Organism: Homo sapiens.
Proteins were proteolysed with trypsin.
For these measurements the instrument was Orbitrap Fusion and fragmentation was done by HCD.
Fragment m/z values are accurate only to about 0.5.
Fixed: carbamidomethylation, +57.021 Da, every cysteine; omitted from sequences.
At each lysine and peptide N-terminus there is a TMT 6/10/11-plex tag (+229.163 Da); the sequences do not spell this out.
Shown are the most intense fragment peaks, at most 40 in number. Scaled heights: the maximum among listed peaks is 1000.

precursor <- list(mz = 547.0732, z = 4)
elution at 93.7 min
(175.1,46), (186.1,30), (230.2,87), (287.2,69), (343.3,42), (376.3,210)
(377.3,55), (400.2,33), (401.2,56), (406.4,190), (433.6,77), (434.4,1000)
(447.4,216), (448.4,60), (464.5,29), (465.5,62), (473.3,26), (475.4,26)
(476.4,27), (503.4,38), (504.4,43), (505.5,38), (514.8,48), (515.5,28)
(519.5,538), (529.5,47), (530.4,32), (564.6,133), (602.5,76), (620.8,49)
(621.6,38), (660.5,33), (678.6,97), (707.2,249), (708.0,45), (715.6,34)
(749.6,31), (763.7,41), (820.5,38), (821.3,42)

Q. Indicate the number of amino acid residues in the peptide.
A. 16 residues.

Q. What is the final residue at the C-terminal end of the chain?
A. Lysine, written K.

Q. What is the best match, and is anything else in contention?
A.
* SRPPFDVVIDGLNVAK - 0.99

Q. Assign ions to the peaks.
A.
707.2 → b11++
447.4 → y2
376.3 → y1
564.6 → b8++
678.6 → b10++
448.4 → y2 iso1
377.3 → y1 iso1
820.5 → b13++
660.5 → y4
473.3 → b2

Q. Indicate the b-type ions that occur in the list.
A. b2, b8, b10, b11 and b13.

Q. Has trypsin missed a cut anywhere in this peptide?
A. No missed sites.